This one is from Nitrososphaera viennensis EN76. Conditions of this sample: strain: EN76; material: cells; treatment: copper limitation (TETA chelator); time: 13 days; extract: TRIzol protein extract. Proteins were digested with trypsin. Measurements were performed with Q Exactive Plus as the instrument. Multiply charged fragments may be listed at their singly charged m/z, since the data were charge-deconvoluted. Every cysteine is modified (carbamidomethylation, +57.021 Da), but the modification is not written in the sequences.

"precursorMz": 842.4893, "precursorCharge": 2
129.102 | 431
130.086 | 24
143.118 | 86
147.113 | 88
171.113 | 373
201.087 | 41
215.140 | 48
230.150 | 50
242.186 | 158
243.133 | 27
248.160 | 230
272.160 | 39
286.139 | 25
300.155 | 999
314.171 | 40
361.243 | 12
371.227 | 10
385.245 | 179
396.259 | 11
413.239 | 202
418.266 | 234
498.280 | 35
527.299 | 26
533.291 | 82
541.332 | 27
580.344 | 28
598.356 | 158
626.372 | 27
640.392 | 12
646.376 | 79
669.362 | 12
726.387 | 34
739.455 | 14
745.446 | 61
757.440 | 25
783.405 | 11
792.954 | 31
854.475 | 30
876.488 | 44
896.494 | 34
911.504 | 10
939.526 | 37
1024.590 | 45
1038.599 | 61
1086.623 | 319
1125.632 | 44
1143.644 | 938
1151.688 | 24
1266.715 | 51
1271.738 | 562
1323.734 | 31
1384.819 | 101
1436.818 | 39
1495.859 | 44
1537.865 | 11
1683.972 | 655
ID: VAEIKGPLMVIDGITK
ID confidence: 99%
Calculated monoisotopic mass: 1682.9641 Da
Error: -0.0 ppm
Cleavages seen: 14 of 15
Source protein: A-type ATP synthase subunit B (atpB, A0A060HSU8)
Taxon: Nitrososphaera viennensis
Order not fixed by the main ion series: P7-L8
Peak identities:
129.102 | 431 y1-H2O
130.086 | 24 y1-NH3
143.118 | 86 a2
147.113 | 88 y1
171.113 | 373 b2
201.087 | 41 internal AE
215.140 | 48 internal IT
230.150 | 50 y2-H2O
242.186 | 158 internal IK
243.133 | 27 internal EI
248.160 | 230 y2
272.160 | 39 a3
286.139 | 25 internal IDG
300.155 | 999 b3
314.171 | 40 internal AEI
361.243 | 12 y3
371.227 | 10 internal EIK
385.245 | 179 a4
396.259 | 11 internal IKGP
413.239 | 202 b4
418.266 | 234 y4
498.280 | 35 unassigned
527.299 | 26 unassigned
533.291 | 82 y5
541.332 | 27 b5
580.344 | 28 b6-H2O
598.356 | 158 b6
626.372 | 27 unassigned
640.392 | 12 unassigned
646.376 | 79 y6
669.362 | 12 internal PLMVID
726.387 | 34 unassigned
739.455 | 14 unassigned
745.446 | 61 y7
757.440 | 25 y14^2
783.405 | 11 unassigned
792.954 | 31 y15^2
854.475 | 30 unassigned
876.488 | 44 y8
896.494 | 34 unassigned
911.504 | 10 unassigned
939.526 | 37 b9
1024.590 | 45 unassigned
1038.599 | 61 b10
1086.623 | 319 y10
1125.632 | 44 y11-H2O
1143.644 | 938 y11
1151.688 | 24 b11
1266.715 | 51 b12
1271.738 | 562 y12
1323.734 | 31 b13
1384.819 | 101 y13
1436.818 | 39 b14
1495.859 | 44 y14-H2O
1537.865 | 11 b15
1683.972 | 655 precursor